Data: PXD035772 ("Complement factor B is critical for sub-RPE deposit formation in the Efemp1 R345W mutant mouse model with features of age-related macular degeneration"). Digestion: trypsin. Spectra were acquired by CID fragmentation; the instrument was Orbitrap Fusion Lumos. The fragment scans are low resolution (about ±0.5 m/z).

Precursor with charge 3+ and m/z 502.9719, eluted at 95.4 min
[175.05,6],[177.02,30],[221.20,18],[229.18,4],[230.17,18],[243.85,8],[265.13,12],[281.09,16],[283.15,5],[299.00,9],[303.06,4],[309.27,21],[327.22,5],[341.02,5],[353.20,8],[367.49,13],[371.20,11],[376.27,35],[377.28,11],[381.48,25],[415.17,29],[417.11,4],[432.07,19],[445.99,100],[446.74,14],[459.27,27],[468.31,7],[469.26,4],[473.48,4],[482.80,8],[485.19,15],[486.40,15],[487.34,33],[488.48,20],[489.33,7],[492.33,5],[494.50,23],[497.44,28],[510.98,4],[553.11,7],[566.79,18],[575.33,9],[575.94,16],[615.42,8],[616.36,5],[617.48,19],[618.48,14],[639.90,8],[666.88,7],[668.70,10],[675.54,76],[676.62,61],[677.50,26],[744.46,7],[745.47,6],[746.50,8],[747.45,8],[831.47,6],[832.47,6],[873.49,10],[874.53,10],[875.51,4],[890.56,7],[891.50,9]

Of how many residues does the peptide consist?
8 amino acid residues.

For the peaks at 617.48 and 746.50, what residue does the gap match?
The observed gap, 129.02, agrees with the residue mass of glutamate (E), 129.04.

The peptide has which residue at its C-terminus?
Lysine (K)

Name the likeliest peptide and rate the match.
(+229.16)-RVFEEIQK(+229.16)
Confidence: almost certain

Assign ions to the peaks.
[(376.27, "y1"), (617.48, "y3"), (309.27, "y3^2+"), (746.50, "y4"), (485.19, "b2"), (381.48, "b4^2+"), (890.56, "b5"), (445.99, "b5^2+"), (566.79, "b7^2+"), (486.40, "y2-18"), (487.34, "y2-17"), (468.31, "b2-17"), (615.42, "b3-17"), (744.46, "b4-17"), (377.28, "y1 iso1")]

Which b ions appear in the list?
b2, b4, b5 and b7.

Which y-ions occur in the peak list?
y1, y3 and y4.